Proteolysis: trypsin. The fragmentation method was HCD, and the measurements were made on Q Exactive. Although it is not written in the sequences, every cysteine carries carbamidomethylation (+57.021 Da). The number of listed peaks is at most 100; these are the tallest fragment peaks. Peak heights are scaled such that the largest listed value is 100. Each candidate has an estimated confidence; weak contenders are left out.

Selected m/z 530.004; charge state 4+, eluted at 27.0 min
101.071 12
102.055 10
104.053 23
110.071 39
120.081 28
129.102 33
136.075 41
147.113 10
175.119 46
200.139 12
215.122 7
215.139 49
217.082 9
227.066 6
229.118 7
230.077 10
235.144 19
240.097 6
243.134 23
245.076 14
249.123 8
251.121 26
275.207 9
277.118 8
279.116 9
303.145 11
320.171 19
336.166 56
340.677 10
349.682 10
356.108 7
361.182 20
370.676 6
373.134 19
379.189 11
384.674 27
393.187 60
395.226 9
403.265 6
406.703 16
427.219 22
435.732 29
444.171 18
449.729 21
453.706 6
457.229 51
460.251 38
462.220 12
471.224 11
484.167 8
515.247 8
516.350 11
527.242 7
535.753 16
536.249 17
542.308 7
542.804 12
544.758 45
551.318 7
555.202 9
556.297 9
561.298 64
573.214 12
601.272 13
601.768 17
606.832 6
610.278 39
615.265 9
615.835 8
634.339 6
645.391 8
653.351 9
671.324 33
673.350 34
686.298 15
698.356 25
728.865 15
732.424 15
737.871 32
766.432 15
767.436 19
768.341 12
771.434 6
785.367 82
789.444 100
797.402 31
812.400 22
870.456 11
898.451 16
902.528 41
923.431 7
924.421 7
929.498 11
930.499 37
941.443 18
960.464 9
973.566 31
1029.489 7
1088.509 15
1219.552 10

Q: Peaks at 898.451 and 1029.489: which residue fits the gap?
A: The peaks are 131.038 apart, matching methionine (M) with residue mass 131.040.

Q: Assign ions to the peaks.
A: 175.12 (y(1)), 361.18 (y(3)), 460.25 (y(4)), 561.30 (y(5)), 698.36 (y(6)), 349.68 (y(6)^2+), 812.40 (y(7)), 406.70 (y(7)^2+), 941.44 (y(8)), 471.22 (y(8)^2+), 1088.51 (y(9)), 544.76 (y(9)^2+), 1219.55 (y(10)), 610.28 (y(10)^2+), 320.17 (b(2)), 457.23 (b(3)), 229.12 (b(3)^2+), 556.30 (b(4)), 671.32 (b(5)), 336.17 (b(5)^2+), 785.37 (b(6)), 393.19 (b(6)^2+), 898.45 (b(7)), 449.73 (b(7)^2+), 1029.49 (b(8)), 515.25 (b(8)^2+), 340.68 (y(6)-18^2+), 923.43 (y(8)-18), 924.42 (y(8)-17), 462.22 (y(8)-18^2+), 535.75 (y(9)-18^2+), 536.25 (y(9)-17^2+), 601.27 (y(10)-18^2+), 601.77 (y(10)-17^2+), 303.15 (b(2)-17), 768.34 (b(6)-17), 384.67 (b(6)-17^2+), 870.46 (a(7)), 230.08 (DN internal), 249.12 (FE-28 internal), 251.12 (MF-28 internal), 277.12 (FE internal), 279.12 (MF internal), 102.06 (imm(E)), 104.05 (imm(M)), 110.07 (imm(H)), 120.08 (imm(F)), 136.08 (imm(Y))

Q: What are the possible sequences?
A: YRHVDNIMFENHTVADR
Confidence: 99%

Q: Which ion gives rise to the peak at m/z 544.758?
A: Peak at m/z 544.758, assigned y(9)^2+: the last 9 residues (FENHTVADR), charge 2+.

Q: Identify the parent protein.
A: Nuclear protein localization protein 4 homolog (NPLOC4, Q8TAT6), residues 220 to 236.

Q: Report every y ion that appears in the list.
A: y1, y3, y4, y5, y6, y7, y8, y9 and y10.